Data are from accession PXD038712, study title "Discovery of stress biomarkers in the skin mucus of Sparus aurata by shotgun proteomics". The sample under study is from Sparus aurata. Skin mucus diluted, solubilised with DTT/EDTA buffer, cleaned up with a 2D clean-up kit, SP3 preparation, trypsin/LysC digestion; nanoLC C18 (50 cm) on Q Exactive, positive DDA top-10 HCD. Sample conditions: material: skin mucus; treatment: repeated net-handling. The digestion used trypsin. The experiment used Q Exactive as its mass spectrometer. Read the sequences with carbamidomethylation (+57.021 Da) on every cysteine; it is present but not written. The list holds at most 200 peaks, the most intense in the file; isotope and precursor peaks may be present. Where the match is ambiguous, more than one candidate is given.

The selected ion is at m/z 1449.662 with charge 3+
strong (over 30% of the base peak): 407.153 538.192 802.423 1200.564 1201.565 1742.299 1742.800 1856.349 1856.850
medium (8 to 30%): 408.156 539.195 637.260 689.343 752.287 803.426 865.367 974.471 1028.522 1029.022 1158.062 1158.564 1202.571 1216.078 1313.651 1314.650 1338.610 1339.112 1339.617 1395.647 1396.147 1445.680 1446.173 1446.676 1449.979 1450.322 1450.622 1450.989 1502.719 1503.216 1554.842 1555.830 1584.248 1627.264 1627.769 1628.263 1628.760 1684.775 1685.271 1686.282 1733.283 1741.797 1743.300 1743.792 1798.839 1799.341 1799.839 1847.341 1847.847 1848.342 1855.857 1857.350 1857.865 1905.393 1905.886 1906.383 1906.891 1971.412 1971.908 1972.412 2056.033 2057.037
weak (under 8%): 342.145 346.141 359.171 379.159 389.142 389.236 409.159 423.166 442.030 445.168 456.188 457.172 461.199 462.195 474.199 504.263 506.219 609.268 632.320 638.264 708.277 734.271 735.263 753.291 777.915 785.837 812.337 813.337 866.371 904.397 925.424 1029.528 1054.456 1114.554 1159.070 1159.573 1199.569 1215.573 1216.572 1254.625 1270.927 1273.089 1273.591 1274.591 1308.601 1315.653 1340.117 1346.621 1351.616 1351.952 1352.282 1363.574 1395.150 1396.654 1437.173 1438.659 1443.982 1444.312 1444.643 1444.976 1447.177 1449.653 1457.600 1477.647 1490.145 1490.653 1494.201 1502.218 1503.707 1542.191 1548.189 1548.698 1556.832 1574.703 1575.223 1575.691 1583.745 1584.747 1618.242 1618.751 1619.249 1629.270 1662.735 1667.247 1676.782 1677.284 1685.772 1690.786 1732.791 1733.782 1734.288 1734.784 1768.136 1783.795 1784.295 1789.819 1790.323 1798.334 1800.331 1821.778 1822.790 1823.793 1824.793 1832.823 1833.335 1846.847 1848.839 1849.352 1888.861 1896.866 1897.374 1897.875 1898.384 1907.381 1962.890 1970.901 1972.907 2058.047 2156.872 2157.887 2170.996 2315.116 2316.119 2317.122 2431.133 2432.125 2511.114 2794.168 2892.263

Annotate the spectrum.
mz,ion
389.236,y3
504.263,y4
632.320,y5
689.343,y6
802.423,y7
974.471,y9
1200.564,y11
1313.651,y12
777.915,y14 2+
2056.033,y18
1028.522,y18 2+
1114.554,y20 2+
2315.116,y21
1158.062,y21 2+
1215.573,y22 2+
1273.089,y23 2+
1338.610,y24 2+
1395.150,y25 2+
1445.680,y26 2+
1502.218,y27 2+
1583.745,y28 2+
1627.264,y29 2+
1684.775,y30 2+
1741.797,y31 2+
1798.334,y32 2+
1855.857,y33 2+
1905.393,y34 2+
1970.901,y35 2+
407.153,b3
538.192,b4
637.260,b5
752.287,b6
865.367,b7
1457.600,b12
1437.173,y26-NH3 2+
1618.242,y29-H2O 2+
1732.791,y31-H2O 2+
1789.819,y32-NH3 2+
1846.847,y33-H2O 2+
1847.341,y33-NH3 2+
1896.866,y34-NH3 2+
389.142,b3-H2O
734.271,b6-H2O
735.263,b6-NH3
379.159,a3
609.268,a5
1443.982,precursor-NH3 3+
1449.653,precursor 3+
346.141,int. MVD
359.171,int. QMV
423.166,int. YQM
474.199,int. QMVD
408.156,b3 isotope
409.159,b3 2nd isotope
539.195,b4 isotope
638.264,b5 isotope
753.291,b6 isotope
803.426,y7 isotope
866.371,b7 isotope
1029.022,y18 2+ isotope
1029.528,y18 2+ 2nd isotope
1158.564,y21 2+ isotope
1159.070,y21 2+ 2nd isotope
1159.573,y21 2+ 3rd isotope
1201.565,y11 isotope
1202.571,y11 2nd isotope
1216.078,y22 2+ isotope
1216.572,y22 2+ 2nd isotope
1273.591,y23 2+ isotope
1314.650,y12 isotope
1315.653,y12 2nd isotope
1339.112,y24 2+ isotope
1339.617,y24 2+ 2nd isotope
1340.117,y24 2+ 3rd isotope
1395.647,y25 2+ isotope
1396.147,y25 2+ 2nd isotope
1396.654,y25 2+ 3rd isotope
1444.312,precursor-NH3 3+ isotope
1444.643,precursor-NH3 3+ 2nd isotope
1444.976,precursor-NH3 3+ 3rd isotope
1446.173,y26 2+ isotope
1446.676,y26 2+ 2nd isotope
1447.177,y26 2+ 3rd isotope
1449.979,precursor 3+ isotope
1450.322,precursor 3+ 2nd isotope
1502.719,y27 2+ isotope
1503.216,y27 2+ 2nd isotope
1503.707,y27 2+ 3rd isotope
1584.248,y28 2+ isotope
1584.747,y28 2+ 2nd isotope
1618.751,y29-H2O 2+ isotope
1619.249,y29-H2O 2+ 2nd isotope
1627.769,y29 2+ isotope
1628.263,y29 2+ 2nd isotope
1628.760,y29 2+ 3rd isotope
1685.271,y30 2+ isotope
1685.772,y30 2+ 2nd isotope
1686.282,y30 2+ 3rd isotope
1733.283,y31-H2O 2+ isotope
1733.782,y31-H2O 2+ 2nd isotope
1734.288,y31-H2O 2+ 3rd isotope
1742.299,y31 2+ isotope
1742.800,y31 2+ 2nd isotope
1743.300,y31 2+ 3rd isotope
1790.323,y32-NH3 2+ isotope
1798.839,y32 2+ isotope
1799.341,y32 2+ 2nd isotope
1799.839,y32 2+ 3rd isotope
1847.847,y33-NH3 2+ isotope
1848.342,y33-NH3 2+ 2nd isotope
1848.839,y33-NH3 2+ 3rd isotope
1856.349,y33 2+ isotope
1856.850,y33 2+ 2nd isotope
1857.350,y33 2+ 3rd isotope
1897.374,y34-NH3 2+ isotope
1897.875,y34-NH3 2+ 2nd isotope
1898.384,y34-NH3 2+ 3rd isotope
1905.886,y34 2+ isotope
1906.383,y34 2+ 2nd isotope
1906.891,y34 2+ 3rd isotope
1971.412,y35 2+ isotope
1971.908,y35 2+ 2nd isotope
1972.412,y35 2+ 3rd isotope
2057.037,y18 isotope
2058.047,y18 2nd isotope
2316.119,y21 isotope
2317.122,y21 2nd isotope

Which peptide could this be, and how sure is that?
DYQMVDINDSYLTLMDDSGDTREDLKLPEGDLGQDIEK, near certain

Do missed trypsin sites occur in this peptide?
2, located after R22 and K26.

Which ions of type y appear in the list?
y3, y4, y5, y6, y7, y9, y11, y12, y14, y18, y20, y21, y22, y23, y24, y25, y26, y27, y28, y29, y30, y31, y32, y33, y34 and y35.